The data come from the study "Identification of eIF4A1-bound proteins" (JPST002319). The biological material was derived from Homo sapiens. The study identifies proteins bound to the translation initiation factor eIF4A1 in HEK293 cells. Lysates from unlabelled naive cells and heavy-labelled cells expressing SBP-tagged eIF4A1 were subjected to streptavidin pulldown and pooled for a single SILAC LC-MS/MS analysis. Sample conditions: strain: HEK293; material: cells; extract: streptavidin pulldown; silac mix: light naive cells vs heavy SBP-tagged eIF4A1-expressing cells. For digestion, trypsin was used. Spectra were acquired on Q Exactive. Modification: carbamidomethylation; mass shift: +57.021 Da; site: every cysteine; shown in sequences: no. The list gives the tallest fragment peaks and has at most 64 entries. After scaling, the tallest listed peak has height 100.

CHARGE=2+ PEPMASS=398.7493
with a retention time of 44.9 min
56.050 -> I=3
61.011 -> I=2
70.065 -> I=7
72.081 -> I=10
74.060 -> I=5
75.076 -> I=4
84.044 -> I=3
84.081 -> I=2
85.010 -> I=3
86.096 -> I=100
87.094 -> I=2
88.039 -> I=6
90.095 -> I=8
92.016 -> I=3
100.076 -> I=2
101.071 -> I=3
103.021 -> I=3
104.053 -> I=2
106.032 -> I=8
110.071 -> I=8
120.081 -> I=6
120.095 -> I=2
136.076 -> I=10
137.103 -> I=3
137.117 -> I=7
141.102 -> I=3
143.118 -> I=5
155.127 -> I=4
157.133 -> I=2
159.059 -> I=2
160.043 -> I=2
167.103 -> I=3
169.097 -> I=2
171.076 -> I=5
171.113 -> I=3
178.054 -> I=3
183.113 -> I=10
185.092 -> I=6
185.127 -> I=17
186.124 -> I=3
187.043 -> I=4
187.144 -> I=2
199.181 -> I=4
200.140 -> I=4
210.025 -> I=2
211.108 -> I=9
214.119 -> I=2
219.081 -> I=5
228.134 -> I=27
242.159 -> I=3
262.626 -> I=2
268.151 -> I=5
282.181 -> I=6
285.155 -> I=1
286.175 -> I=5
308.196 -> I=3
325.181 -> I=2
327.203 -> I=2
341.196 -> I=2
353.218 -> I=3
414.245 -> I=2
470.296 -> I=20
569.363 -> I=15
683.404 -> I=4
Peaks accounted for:
- 185.127: y1 +R(+10)
- 286.175: y2 +T
- 470.296: y4 +AL
- 569.363: y5 +V
- 683.404: y6 +N
- 228.134: b2 +LN
- 327.203: b3 +V
- 211.108: b2-NH3
- 200.140: a2
- 143.118: int VA-CO
- 171.113: int VA
- 186.124: int NV-CO
- 214.119: int NV
- 285.155: int NVA
- 72.081: imm. V
- 74.060: imm. T
- 86.096: imm. L/I
Assignment: LNVALTR(+10) (95%)
Modified residues: a heavy SILAC label on R7 | Monoisotopic mass: 795.4842 Da | Error: -0.2 ppm | Bond coverage: 5 of 6 | Neutral mass: 795.484 Da | Order not fixed by the main ion series: A4-L5